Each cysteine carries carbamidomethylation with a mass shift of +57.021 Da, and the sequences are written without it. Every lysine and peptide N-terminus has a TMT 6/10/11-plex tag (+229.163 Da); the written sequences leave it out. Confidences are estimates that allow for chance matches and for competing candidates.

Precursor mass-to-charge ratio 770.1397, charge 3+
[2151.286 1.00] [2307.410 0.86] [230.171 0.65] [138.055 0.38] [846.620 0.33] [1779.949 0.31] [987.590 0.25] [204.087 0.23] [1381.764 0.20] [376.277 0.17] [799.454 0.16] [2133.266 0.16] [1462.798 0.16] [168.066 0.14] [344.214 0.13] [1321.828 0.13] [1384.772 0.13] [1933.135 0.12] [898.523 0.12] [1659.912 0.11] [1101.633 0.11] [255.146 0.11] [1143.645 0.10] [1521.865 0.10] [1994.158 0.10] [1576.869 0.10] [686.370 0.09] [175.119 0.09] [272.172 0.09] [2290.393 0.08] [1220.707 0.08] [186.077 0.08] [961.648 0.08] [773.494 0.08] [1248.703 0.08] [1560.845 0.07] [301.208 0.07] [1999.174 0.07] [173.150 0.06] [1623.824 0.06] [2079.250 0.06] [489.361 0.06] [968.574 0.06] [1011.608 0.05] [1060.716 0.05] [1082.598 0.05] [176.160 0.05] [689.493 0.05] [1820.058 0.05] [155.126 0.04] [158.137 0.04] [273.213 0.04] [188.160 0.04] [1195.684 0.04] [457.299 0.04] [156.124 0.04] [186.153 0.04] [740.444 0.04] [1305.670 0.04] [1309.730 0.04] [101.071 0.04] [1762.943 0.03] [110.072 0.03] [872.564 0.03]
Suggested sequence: GKEVDNFVDKLK [99%]
Calculated mass: 2307.3974 Da
Precursor error: -0.0 ppm
Backbone bonds with an ion: 10 of 11
Protein: Coatomer subunit delta (ARCN1, P48444)
Protein's organism: Homo sapiens
Measured neutral mass: 2307.397 Da
Annotation:
[2151.286 1.00] [none] [2307.410 0.86] [none] [230.171 0.65] [whole tag] [138.055 0.38] [none] [846.620 0.33] [y3] [1779.949 0.31] [none] [987.590 0.25] [b5] [204.087 0.23] [none] [1381.764 0.20] [none] [376.277 0.17] [y1] [799.454 0.16] [none] [2133.266 0.16] [none] [1462.798 0.16] [b9] [168.066 0.14] [none] [344.214 0.13] [none] [1321.828 0.13] [y7] [1384.772 0.13] [none] [1933.135 0.12] [b11] [898.523 0.12] [none] [1659.912 0.11] [none] [1101.633 0.11] [b6] [255.146 0.11] [none] [1143.645 0.10] [none] [1521.865 0.10] [none] [1994.158 0.10] [none] [1576.869 0.10] [none] [686.370 0.09] [none] [175.119 0.09] [none] [272.172 0.09] [none] [2290.393 0.08] [none] [1220.707 0.08] [a7] [186.077 0.08] [none] [961.648 0.08] [y4] [773.494 0.08] [b3] [1248.703 0.08] [b7] [1560.845 0.07] [none] [301.208 0.07] [none] [1999.174 0.07] [none] [173.150 0.06] [none] [1623.824 0.06] [none] [2079.250 0.06] [none] [489.361 0.06] [y2] [968.574 0.06] [none] [1011.608 0.05] [y11++] [1060.716 0.05] [y5] [1082.598 0.05] [none] [176.160 0.05] [none] [689.493 0.05] [none] [1820.058 0.05] [b10] [155.126 0.04] [none] [158.137 0.04] [none] [273.213 0.04] [none] [188.160 0.04] [none] [1195.684 0.04] [none] [457.299 0.04] [none] [156.124 0.04] [none] [186.153 0.04] [none] [740.444 0.04] [none] [1305.670 0.04] [none] [1309.730 0.04] [none] [101.071 0.04] [none] [1762.943 0.03] [none] [110.072 0.03] [none] [872.564 0.03] [b4]

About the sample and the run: Sample: Homo sapiens. Conditions of this sample: strain: iPSC line with NKX2-1 GFP and SFTPC tdTomato reporters; material: iPSC-derived alveolar epithelial type 2 cells; genotype: doxycycline-inducible KRAS G12D in AAVS1; extract: whole proteome; tmt mix: doxycycline vs vehicle. The proteins were cleaved with trypsin. The experiment used Q Exactive HF-X as its mass spectrometer. Fragments with a clear isotope pattern were recalculated as singly charged ions.